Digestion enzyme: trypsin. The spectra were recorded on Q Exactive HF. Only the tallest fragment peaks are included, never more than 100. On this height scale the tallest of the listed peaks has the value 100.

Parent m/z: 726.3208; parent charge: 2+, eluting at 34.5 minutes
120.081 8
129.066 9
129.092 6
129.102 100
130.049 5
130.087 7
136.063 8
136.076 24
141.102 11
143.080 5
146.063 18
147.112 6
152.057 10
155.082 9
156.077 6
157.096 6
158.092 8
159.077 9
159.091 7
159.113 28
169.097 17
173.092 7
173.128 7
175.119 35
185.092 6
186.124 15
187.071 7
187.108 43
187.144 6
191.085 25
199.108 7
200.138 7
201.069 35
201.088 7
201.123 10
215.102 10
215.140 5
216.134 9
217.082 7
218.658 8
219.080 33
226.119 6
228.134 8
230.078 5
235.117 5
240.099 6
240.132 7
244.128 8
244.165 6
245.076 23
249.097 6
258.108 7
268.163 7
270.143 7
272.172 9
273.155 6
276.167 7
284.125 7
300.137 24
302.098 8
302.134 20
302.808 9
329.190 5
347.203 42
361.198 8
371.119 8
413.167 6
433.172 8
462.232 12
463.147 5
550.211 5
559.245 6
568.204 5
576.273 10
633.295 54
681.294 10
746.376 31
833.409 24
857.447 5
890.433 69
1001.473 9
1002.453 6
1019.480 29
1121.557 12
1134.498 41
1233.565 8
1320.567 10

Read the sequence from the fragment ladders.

The 2+ precursor ion, m/z 726.3208, has neutral mass 1450.627 Da.

y ladder as read from the C-terminus, with water plus a proton (19.018) as the base:
y1 175.119: +156.101 = R
y2 276.167: +101.048 = T
y3 347.203: +71.036 = A
y4 462.232: +115.029 = D
y5 576.273: +114.041 = N
y6 633.295: +57.022 = G
y7 746.376: +113.081 = L/I
y8 833.409: +87.033 = S
y9 890.433: +57.024 = G
y10 1019.480: +129.047 = E
y11 1134.498: +115.018 = D
y12 1233.565: +99.067 = V
Last y ion to MH+: 218.07 = a gap, perhaps A + M(+15.99), or M + S

b ions: N-terminus first, starting mass one proton (1.007):
b2 219.080: +218.073 = a gap, perhaps A + M(+15.99), or M + S
b4 433.172: +214.092 = a gap, perhaps D + V

From these steps alone: [gap 218.073]VDEGSLGNDATR. Read L as L or I.

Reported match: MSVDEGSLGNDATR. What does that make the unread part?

- MS: calculated 218.073, observed 218.073
Peptide mass: 1450.636 Da (calculated).

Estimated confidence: probable
Peak labels:
- y9, 890.433
- y6, 633.295
- internal SV, 187.108
- y3, 347.203
- y11, 1134.498
- b2-H2O, 201.069
- y1, 175.119
- b2, 219.080
- y7, 746.376
- y10, 1019.480
- internal SV-CO, 159.113
- a2, 191.085
- y8, 833.409
- b3-H2O, 300.137
- internal DE, 245.076
- internal SVD, 302.134
- internal SV-H2O, 169.097
- y4, 462.232
- y5, 576.273
- internal SL, 201.123
- internal VD, 215.102
- y10-H2O, 1001.473
- internal EG-CO, 159.077
- internal AT-H2O, 155.082
- internal DEG, 302.098
- y12, 1233.565
- y1-NH3, 158.092
- b4, 433.172
- internal SVD-H2O, 284.125
- internal SL-CO, 173.128
- y2, 276.167
- internal AT, 173.092
- internal EG, 187.071
- internal DE-CO, 217.082
- y10-NH3, 1002.453
- y5-NH3, 559.245
- y3-H2O, 329.190
- internal ND, 230.078